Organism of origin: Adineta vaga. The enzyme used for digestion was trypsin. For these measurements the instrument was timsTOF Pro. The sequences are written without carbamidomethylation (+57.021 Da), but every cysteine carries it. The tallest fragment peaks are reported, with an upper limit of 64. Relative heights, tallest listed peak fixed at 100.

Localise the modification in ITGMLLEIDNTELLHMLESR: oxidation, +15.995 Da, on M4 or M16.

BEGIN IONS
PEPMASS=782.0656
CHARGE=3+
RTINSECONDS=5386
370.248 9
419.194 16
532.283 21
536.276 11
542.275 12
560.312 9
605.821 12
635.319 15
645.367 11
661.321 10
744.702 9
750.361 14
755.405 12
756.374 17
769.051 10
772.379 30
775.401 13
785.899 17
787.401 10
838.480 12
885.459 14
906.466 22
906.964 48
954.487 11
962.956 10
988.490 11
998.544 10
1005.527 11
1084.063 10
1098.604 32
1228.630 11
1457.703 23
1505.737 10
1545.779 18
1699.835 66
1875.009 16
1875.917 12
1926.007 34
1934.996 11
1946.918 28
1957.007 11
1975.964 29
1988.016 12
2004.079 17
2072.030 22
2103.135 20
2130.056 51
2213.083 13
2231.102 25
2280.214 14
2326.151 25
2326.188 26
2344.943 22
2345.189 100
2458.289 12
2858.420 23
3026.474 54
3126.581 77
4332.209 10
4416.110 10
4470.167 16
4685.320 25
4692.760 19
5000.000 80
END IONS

The position is M4, as in ITGM[Oxidation]LLEIDNTELLHMLESR. Judged by y15^2 at 906.964, y14 at 1699.835 and y16 at 1926.007, the fit is to M4 and not to M16.

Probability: 99%
Peak labels:
m/z 419.19: b4
m/z 532.28: b5
m/z 605.82: y10-18^2
m/z 635.32: y5
m/z 645.37: b6
m/z 772.38: y6
m/z 785.90: y13^2
m/z 885.46: y7
m/z 906.96: y15^2
m/z 954.49: y16-18^2
m/z 998.54: y8
m/z 1228.63: y10
m/z 1457.70: y12
m/z 1699.84: y14
m/z 1926.01: y16
m/z 2130.06: y18
m/z 2213.08: y19-18
m/z 2231.10: y19
Probable co-eluting peptide: ELVQQIHTVAQPYFNLFGIK [z=3] - y7 838.48, y9 1098.60, y17 2004.08, y18 2103.14